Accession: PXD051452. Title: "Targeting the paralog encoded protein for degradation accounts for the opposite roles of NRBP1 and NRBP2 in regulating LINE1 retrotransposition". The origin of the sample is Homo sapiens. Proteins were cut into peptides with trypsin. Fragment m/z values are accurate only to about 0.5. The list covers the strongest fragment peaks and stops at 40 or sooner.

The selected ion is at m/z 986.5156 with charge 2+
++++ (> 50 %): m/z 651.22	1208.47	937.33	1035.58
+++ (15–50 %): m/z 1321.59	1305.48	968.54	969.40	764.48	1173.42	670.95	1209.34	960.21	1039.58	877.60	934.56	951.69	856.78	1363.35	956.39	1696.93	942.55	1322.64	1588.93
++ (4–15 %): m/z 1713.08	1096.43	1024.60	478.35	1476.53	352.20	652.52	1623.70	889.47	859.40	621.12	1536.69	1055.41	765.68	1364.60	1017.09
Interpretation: [Delta:H(2)C(2)]-LQVELDNVTGLLSQSDSK
Certainty: 0.90
Runners-up: none
Modified residues: an acetaldehyde adduct on the N-terminus | Calculated monoisotopic mass: 1971.0161 Da | Explained intensity: 54% | Backbone bonds with an ion: 8 of 17 | From protein: Myosin-9 (MYH9, P35579) | Residues: 1278-1295 | Protein's organism: Homo sapiens
Annotation: 478.35 (b4-H2O); 651.22 (y6); 764.48 (y7); 859.40 (y8-H2O); 877.60 (y8); 934.56 (y9); 937.33 (b8); 1035.58 (y10); 1208.47 (b11); 1209.34 (b11 isotope); 1321.59 (b12); 1322.64 (b12 isotope); 1476.53 (y14); 1536.69 (b14); 1623.70 (b15)